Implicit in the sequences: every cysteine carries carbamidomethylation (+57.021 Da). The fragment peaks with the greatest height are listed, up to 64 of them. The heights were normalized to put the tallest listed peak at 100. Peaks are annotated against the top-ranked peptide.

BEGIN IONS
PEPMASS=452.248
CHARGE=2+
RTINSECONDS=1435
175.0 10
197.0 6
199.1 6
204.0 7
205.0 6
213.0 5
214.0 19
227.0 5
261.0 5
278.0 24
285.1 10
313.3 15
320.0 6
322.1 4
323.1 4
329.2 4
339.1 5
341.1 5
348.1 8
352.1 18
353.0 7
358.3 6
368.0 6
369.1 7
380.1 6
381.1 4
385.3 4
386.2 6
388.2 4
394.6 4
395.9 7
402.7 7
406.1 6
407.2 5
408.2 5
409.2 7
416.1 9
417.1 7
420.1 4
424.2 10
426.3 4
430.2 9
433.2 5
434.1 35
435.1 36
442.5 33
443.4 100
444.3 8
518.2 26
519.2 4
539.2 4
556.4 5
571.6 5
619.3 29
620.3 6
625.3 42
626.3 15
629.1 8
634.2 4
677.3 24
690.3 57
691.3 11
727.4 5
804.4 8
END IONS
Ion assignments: 197.0 -> b2-NH3, 214.0 -> b2, 285.1 -> b3, 348.1 -> y3, 369.1 -> b4-NH3, 386.2 -> b4, 443.4 -> p-H2O 2+, 518.2 -> y5, 519.2 -> y5 isotope, 539.2 -> b6-NH3, 556.4 -> b6, 619.3 -> y6, 620.3 -> y6 isotope, 625.3 -> b7-H2O, 690.3 -> y7, 691.3 -> y7 isotope, 804.4 -> y8
Call: VNATGLSNK
Probability correct: 99%
Matched intensity: 45%
From protein: serine-type D-Ala-D-Ala carboxypeptidase (HNR31_003774, A0A7V9ZA98)
Location: 168-176
Observed mass: 902.481 Da

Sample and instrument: The sample derives from Thermaerobacillus caldiproteolyticus. Culture supernatant after 12 h at 55°C in casein medium; proteins precipitated with TCA/acetone, denatured in guanidine-HCl, reduced, alkylated, trypsin digested, ZipTip C18 desalted; LC-MS/MS on LTQ Orbitrap Elite. Experimental condition: strain: 1A02591; material: culture supernatant (secretome); medium: casein medium (0.3% casein, 0.2% yeast extract, artificial seawater, pH 7.5); time: 12 h growth at 55°C; extract: TCA/acetone precipitated proteins, trypsin digest; genome: JAEILW000000000. Enzymatic digestion was performed using trypsin. For these measurements the instrument was LTQ Orbitrap Elite and fragmentation was done by CID. Fragments were measured at unit resolution, so match them within 0.5 m/z.